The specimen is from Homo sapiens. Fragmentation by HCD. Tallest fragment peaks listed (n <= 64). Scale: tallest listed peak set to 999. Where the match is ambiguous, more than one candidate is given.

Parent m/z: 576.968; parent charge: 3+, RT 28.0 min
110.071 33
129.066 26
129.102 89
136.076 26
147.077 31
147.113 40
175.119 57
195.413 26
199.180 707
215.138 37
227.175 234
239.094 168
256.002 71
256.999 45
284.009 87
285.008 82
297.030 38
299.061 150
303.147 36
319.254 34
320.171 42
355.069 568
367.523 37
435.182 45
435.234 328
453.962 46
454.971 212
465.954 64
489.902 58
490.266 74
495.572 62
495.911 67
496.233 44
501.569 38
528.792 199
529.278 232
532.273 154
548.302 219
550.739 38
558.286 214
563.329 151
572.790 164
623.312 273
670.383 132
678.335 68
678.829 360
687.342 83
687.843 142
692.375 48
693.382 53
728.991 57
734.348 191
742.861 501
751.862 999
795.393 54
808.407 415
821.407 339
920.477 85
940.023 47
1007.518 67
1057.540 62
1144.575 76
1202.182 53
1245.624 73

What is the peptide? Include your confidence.
LLEQTSHVEEKPYR [99%]

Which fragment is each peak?
ion	m/z
y12^2	751.862
a2	199.180
y12-H2O^2	742.861
y13^2	808.407
y11-NH3^2	678.829
y6	821.407
y3	435.234
y10^2	623.312
b2	227.175
y8^2	529.278
y9^2	572.790
y4	563.329
b12-NH3^2	687.843
y7	920.477
y11^2	687.342
y9	1144.575
y10	1245.624
y11-H2O^2	678.335
y8	1057.540
y1	175.119
y5	692.375
y2-H2O	320.171
imm H	110.071
imm Y	136.076

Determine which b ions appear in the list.
b2.